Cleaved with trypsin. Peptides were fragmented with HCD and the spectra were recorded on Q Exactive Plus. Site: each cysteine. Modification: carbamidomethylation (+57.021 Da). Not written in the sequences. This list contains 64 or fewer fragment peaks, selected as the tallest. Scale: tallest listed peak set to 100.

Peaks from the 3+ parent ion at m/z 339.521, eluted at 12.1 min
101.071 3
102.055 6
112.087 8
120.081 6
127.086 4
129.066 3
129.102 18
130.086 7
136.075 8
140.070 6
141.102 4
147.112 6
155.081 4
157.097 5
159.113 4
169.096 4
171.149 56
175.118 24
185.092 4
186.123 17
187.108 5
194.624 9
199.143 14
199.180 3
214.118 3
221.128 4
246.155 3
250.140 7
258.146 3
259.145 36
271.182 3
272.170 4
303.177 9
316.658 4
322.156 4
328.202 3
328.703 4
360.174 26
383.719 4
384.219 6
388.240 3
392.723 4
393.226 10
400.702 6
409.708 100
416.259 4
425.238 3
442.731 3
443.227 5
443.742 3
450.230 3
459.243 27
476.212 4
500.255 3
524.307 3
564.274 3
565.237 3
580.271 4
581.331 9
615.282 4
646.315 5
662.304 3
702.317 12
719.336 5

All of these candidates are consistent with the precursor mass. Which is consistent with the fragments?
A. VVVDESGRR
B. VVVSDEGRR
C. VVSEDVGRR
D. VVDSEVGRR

B, sequence VVVSDEGRR. Matched b and y ions: 8 for A, 10 for B, 6 for C and 6 for D.

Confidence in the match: almost certain, 99%
Peak assignments: {"102.055": "immonium E", "112.087": "immonium R-NH3", "159.113": "int VS-CO", "169.096": "int VS-H2O", "171.149": "a2", "175.118": "y1", "187.108": "int VS", "194.624": "y3++", "199.143": "b2", "250.140": "y4-H2O++", "259.145": "y4++", "316.658": "y5++", "360.174": "y6++", "388.240": "y3", "400.702": "y7-H2O++", "409.708": "y7++", "459.243": "y8++", "500.255": "y4-NH3", "615.282": "y5-NH3", "702.317": "y6-NH3", "719.336": "y6"}